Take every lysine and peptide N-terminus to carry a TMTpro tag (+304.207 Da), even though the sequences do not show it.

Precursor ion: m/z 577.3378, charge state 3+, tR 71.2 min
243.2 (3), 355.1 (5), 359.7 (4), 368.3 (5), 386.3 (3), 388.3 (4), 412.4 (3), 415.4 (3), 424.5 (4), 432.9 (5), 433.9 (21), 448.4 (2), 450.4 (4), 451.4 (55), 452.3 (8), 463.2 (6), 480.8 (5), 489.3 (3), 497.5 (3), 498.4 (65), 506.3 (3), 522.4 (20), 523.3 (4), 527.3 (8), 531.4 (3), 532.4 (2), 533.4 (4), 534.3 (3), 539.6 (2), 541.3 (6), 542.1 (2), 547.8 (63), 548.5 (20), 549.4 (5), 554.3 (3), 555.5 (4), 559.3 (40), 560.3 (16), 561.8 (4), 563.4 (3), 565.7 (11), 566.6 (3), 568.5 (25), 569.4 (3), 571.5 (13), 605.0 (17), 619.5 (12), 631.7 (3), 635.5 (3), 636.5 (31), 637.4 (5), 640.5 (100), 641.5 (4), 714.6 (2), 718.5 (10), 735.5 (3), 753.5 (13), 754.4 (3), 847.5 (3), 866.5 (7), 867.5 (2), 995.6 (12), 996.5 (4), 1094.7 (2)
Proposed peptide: GDYILEVNAK, 0.99
Explained intensity: 66%
Bond coverage: 6 of 9
Measured neutral mass: 1728.992 Da
Order not shown by the fragments: G1-I4
Matched peaks: 640.5 (b9 2+); 498.4 (b6 2+); 547.8 (b7 2+); 451.4 (y1); 636.5 (y3); 433.9 (b5 2+); 522.4 (y2); 605.0 (b8 2+); 571.5 (prec-H2O 3+); 753.5 (b4); 995.6 (b6); 619.5 (y3-NH3); 718.5 (y4-NH3); 452.3 (y1 M+1); 866.5 (b5); 432.9 (y5 2+); 637.4 (y3 M+1); 523.3 (y2 M+1); 996.5 (b6 M+1); 754.4 (b4 M+1); 847.5 (y5-NH3); 1094.7 (b7); 867.5 (b5 M+1)

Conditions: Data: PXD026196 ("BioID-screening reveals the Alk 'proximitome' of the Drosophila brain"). The sample originates from Drosophila melanogaster. Recorded for this sample: material: larval brain; extract: streptavidin pull-down of biotinylated proteins. The sample was digested using trypsin. Acquired on Orbitrap Fusion Lumos with CID. Expect fragment mass errors of up to 0.5 m/z.